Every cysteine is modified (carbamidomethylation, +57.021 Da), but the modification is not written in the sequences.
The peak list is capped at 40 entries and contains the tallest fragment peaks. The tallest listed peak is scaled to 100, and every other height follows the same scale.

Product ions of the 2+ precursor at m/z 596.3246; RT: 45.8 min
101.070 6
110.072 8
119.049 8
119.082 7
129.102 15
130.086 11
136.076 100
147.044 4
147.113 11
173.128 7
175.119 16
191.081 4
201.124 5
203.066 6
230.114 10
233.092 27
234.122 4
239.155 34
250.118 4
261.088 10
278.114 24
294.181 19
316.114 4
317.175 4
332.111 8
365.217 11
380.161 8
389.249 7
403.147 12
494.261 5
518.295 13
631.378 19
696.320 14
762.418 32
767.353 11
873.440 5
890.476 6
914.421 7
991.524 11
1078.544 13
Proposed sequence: ISTQMIETIR
Certainty: 0.99
Modifications: none; Formula: C50H90N14O17S; Monoisotopic mass: 1190.6329 Da; Error: +1.5 ppm; Share of listed intensity explained: 23%; Cleavages seen: 7 of 9; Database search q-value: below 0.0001; Neutral mass: 1190.635 Da; Residues whose order the peaks leave open: I1-S2, T8-I9
Peak labels:
101.070  immonium Q
173.128  a2
175.119  y1
201.124  b2
389.249  y3
518.295  y4
631.378  y5
762.418  y6
890.476  y7
991.524  y8
Probable co-eluting peptide: YNFASDEAFK/2 at m/z 596.27, with y1 147.113, b2 278.114, y2 294.181, y3 365.217, y4 494.261, y6 696.320, y7 767.353, y8 914.421

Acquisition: Sample details: material: cell pellet. Proteins were digested with trypsin. The instrument was Q Exactive.